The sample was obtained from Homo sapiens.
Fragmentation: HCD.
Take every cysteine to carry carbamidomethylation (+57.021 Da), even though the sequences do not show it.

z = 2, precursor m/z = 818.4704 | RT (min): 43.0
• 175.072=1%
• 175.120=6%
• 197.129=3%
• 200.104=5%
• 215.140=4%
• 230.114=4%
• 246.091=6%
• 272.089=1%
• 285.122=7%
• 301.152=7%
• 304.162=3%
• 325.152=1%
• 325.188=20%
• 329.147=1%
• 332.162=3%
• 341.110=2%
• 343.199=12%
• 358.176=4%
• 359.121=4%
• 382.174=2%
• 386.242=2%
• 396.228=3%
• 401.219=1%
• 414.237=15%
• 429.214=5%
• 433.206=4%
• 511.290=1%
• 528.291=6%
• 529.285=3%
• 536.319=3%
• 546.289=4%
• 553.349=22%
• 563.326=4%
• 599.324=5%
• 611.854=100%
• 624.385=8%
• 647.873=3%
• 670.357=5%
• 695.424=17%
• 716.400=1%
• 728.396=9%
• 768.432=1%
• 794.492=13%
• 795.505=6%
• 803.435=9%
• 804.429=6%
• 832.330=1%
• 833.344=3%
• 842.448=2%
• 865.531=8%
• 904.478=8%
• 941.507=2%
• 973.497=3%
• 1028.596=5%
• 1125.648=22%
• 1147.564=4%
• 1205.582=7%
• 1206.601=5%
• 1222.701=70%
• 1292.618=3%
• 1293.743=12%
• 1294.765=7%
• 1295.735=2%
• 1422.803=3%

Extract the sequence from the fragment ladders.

The 2+ precursor at m/z 818.4704 corresponds to a neutral mass of 1634.926 Da.

y series, C-terminal end first, starting from the mass of water plus a proton (19.018):
y1 175.120: +156.102 = R
y(n) 553.349: +378.229 = a stretch that the mass alone does not identify
y(n) 624.385: +71.036 = A
y(n) 695.424: +71.039 = A
y(n) 794.492: +99.068 = V
y(n) 865.531: +71.039 = A
y(n) 1028.596: +163.065 = Y
y(n) 1125.648: +97.052 = P
y(n) 1222.701: +97.053 = P
y(n) 1293.743: +71.042 = A
Interval from the last y ion to the full peptide (MH+): 342.19 = possibly R + W (order not shown)

b series, N-terminal end first, starting from the mass of a proton (1.007):
b2 215.140: +214.133 = possibly L/I + T (order not shown)
b3 343.199: +128.059 = Q
b4 414.237: +71.038 = A
b5 511.290: +97.053 = P
b(n) 842.448: +331.158 = a stretch that the mass alone does not identify
b(n) 941.507: +99.059 = V

Partial sequence: [214.133]QAPPYAVAA[378.229]R.

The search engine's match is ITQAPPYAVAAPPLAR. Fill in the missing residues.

214.133 = IT (calculated 214.132)
378.229 = PPLA (calculated 378.227)
The peptide's calculated mass is 1634.914 Da.

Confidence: 0.99
Labelled peaks: 175.120 [y1], 197.129 [b2-H2O], 200.104 [int(QA)], 215.140 [b2], 230.114 [int(TQ)], 301.152 [int(TQA)], 325.188 [b3-H2O], 332.162 [int(PYA)], 343.199 [b3], 358.176 [int(PPY)], 386.242 [a4], 396.228 [b4-H2O], 414.237 [b4], 429.214 [int(APPY)], 511.290 [b5], 536.319 [y5-NH3], 553.349 [y5], 563.326 [y11++], 599.324 [int(PPYAVA)], 611.854 [y12++], 624.385 [y6], 695.424 [y7], 794.492 [y8], 842.448 [b8], 865.531 [y9], 941.507 [b9], 1028.596 [y10], 1125.648 [y11], 1222.701 [y12], 1293.743 [y13]